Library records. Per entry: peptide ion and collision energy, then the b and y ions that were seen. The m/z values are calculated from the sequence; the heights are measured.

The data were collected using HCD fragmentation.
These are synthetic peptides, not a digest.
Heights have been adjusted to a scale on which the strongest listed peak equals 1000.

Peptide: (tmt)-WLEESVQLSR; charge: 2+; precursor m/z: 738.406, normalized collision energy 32
175.12;570(y1) 262.15;90(y2)
375.24;100(y3) 416.25;740(b1)
503.29;100(y4) 529.33;350(b2)
602.36;80(y5) 658.38;410(b3)
689.39;440(y6) 787.42;420(b4)
818.44;410(y7) 874.45;510(b5)
947.48;570(y8) 973.52;420(b6)
1060.56;1000(y9) 1101.58;480(b7)
1214.66;180(b8) 1301.69;270(b9)

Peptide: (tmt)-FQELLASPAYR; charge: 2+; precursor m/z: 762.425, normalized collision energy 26
175.12;960(y1) 338.18;60(y2)
377.24;790(b1) 505.30;420(b2)
506.27;350(y4) 593.30;370(y5)
634.34;820(b3) 664.34;550(y6)
747.42;1000(b4) 777.43;460(y7)
860.51;670(b5) 890.51;660(y8)
931.55;660(b6) 1018.58;900(b7)
1019.55;760(y9) 1147.61;640(y10)
1186.67;240(b9) 1349.73;350(b10)

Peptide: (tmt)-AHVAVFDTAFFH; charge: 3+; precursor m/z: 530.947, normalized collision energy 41
156.08;450(y1) 219.64;150(b2^2)
269.17;260(b3^2) 301.21;180(b1)
303.15;190(y2) 304.69;270(b4^2)
354.22;70(b5^2) 438.27;1000(b2)
450.21;60(y3) 485.27;30(b7^2)
521.25;30(y4) 537.33;140(b3)
608.37;170(b4) 622.30;30(y5)
707.44;50(b5) 737.33;20(y6)
884.39;10(y7)

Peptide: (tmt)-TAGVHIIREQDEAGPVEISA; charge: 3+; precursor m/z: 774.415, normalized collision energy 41
177.09;230(y2) 290.17;20(y3)
331.22;100(b1) 348.21;220(b5^2)
402.26;60(b2) 404.75;50(b6^2)
459.28;110(b3) 461.29;30(b7^2)
539.34;40(b8^2) 558.34;260(b4)
603.86;50(b9^2) 667.89;50(b10^2)
695.40;120(b5) 725.40;650(b11^2)
789.93;370(b12^2) 808.49;50(b6)
825.44;220(b13^2) 853.95;1000(b14^2)
902.48;130(b15^2) 921.57;20(b7)
952.02;60(b16^2) 1016.54;50(b17^2)

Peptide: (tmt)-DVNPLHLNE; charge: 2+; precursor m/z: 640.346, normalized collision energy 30
262.10;40(y2) 345.20;40(b1)
375.19;40(y3) 444.27;30(b2)
453.26;1000(b6^2) 509.80;350(b7^2)
512.25;170(y4) 558.31;270(b3)
566.82;220(b8^2) 655.36;60(b4)
722.38;30(y6) 768.45;520(b5)
905.50;50(b6)

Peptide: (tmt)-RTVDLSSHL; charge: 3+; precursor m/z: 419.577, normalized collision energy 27
132.10;100(y1) 193.64;10(b1^2)
269.16;80(y2) 351.21;320(b4^2)
356.19;20(y3) 407.75;50(b5^2)
443.22;40(y4) 451.27;160(b6^2)
494.78;1000(b7^2) 556.31;60(y5)
563.31;260(b8^2) 671.34;20(y6)
901.53;20(b6) 988.56;40(b7)